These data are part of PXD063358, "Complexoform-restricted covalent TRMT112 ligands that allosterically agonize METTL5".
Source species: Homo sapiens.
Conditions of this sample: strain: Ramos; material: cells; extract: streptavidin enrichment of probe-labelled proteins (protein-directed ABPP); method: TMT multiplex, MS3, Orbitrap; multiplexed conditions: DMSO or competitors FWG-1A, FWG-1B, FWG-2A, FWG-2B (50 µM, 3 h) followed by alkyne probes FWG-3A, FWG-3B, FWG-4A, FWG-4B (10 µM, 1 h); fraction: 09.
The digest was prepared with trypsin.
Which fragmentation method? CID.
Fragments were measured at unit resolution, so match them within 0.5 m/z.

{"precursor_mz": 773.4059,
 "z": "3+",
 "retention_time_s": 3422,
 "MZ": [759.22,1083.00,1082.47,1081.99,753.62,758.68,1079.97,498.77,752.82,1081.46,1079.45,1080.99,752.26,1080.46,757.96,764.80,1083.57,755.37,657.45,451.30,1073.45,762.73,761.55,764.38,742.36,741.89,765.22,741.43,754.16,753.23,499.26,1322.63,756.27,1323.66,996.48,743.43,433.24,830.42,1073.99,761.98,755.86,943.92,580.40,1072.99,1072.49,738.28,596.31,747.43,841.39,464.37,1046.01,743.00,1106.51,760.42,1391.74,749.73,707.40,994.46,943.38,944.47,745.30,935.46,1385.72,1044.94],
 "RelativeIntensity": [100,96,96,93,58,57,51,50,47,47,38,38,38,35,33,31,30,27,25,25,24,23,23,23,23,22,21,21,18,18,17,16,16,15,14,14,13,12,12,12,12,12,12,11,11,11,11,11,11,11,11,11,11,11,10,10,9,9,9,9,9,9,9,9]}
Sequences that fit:
1. (tmtpro)-QYYAYLTDTQC(cam)K(tmtpro)R, good
Mods: a TMTpro tag on the N-terminus, carbamidomethylation on C11 and a TMTpro tag on K12
Formula: C91[13C]14H162N22[15N]4O30S
Calculated mass: 2317.2022 Da
Precursor error: -2.7 ppm
Share of listed intensity explained: 20%
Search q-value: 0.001
From protein: Phosphatidylserine synthase 1 (PTDSS1, P48651)
Organism: Homo sapiens
Neutral mass: 2317.196 Da
Fragment annotation:
b1: 433.24
y5^2: 498.77
b2: 596.31
b3-H2O: 741.43
b3-NH3: 742.36
y9^2: 745.30
b3: 759.22
b3 M+1: 760.42
b4: 830.42
y12^2: 943.92
y5: 996.48
b12^2: 1072.99
b6: 1106.51
b8: 1322.63
b8 M+1: 1323.66